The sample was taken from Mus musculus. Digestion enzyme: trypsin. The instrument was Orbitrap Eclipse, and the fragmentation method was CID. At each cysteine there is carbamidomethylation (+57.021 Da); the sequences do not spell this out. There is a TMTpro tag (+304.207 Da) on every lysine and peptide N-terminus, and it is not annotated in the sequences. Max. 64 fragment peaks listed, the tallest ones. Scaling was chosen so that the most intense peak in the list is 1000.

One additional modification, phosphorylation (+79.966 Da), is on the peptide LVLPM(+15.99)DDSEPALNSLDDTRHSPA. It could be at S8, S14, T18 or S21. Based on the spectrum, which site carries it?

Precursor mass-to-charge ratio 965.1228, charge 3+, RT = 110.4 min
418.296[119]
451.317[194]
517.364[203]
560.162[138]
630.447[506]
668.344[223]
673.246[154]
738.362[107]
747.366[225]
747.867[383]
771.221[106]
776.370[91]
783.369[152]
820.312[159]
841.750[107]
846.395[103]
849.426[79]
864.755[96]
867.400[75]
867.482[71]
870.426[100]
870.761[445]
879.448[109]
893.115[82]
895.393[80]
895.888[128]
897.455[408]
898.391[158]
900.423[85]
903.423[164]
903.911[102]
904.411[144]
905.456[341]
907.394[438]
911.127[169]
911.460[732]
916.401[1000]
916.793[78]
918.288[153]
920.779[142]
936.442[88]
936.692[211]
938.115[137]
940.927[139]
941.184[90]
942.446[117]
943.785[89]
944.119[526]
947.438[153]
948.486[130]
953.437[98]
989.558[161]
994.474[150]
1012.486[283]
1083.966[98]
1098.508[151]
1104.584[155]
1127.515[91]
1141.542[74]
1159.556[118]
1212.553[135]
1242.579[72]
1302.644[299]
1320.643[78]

Ion evidence (y(14)^2 at 747.366, y(10) at 1098.508 and y(11) at 1212.553) fits S8, not S14. The signal assigned to y(6) at 668.344, y(14)^2 at 747.366 and y(8) at 898.391 is compatible with S8 and not with T18. The modification must be on S8, not on S21, to fit y(6) at 668.344, y(14)^2 at 747.366 and y(8) at 898.391. Answer: S8 (LVLPM(+15.99)DDS(+79.97)EPALNSLDDTRHSPA).

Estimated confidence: confident
Explained peaks: 418.296 (b(1)); 517.364 (b(2)); 630.447 (b(3)); 668.344 (y(6)); 738.362 (y(14)-18^2); 747.366 (y(14)^2); 747.867 (y(14)^2 isotope); 783.369 (y(7)); 846.395 (y(16)-98^2); 895.393 (y(16)^2); 895.888 (y(16)^2 isotope); 898.391 (y(8)); 903.911 (y(17)-98^2); 904.411 (y(17)-98^2 isotope); 943.785 (p-64^3); 989.558 (b(6)); 1098.508 (y(10)); 1104.584 (b(7)); 1212.553 (y(11)); 1302.644 (b(9)-98)